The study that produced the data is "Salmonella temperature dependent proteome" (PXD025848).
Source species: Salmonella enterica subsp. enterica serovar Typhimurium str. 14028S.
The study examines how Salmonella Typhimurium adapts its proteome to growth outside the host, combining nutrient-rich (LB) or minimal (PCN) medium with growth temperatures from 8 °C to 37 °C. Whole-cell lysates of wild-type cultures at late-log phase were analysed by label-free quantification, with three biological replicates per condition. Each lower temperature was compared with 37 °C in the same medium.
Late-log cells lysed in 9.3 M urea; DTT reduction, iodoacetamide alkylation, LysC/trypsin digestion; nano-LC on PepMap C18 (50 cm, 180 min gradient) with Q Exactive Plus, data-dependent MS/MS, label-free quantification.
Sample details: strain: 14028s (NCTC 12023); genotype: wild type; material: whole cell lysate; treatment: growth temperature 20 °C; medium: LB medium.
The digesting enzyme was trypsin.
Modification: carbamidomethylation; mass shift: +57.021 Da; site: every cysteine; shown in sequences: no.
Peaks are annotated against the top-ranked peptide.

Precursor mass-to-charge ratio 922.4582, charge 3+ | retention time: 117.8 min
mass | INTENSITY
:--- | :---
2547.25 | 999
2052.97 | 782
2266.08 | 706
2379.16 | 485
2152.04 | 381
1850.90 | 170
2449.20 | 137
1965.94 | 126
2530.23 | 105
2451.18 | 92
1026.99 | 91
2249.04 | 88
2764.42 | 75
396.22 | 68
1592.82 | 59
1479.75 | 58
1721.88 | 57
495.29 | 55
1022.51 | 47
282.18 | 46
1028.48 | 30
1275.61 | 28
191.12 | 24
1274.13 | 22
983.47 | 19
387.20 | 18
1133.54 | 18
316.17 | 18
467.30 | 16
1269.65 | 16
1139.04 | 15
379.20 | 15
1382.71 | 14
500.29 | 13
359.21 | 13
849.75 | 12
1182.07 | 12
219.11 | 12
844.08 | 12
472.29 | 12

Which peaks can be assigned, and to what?
191.12 a2
219.11 b2
282.18 internal PAL
316.17 b3
359.21 a4
387.20 b4
396.22 internal PALN
472.29 a5
495.29 internal PALNV
500.29 b5
849.75 y23 3+
983.47 y17 2+
1026.99 y18 2+
1133.54 y20 2+
1274.13 y23 2+
1479.75 y13
1592.82 y14
1721.88 y15
1850.90 y16
1965.94 y17
2052.97 y18
2152.04 y19
2249.04 y20-NH3
2266.08 y20
2379.16 y21
2530.23 y23-NH3
2547.25 y23

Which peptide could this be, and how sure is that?
* FAPALNVSDEEIATGLDRFALACER | confident, 99%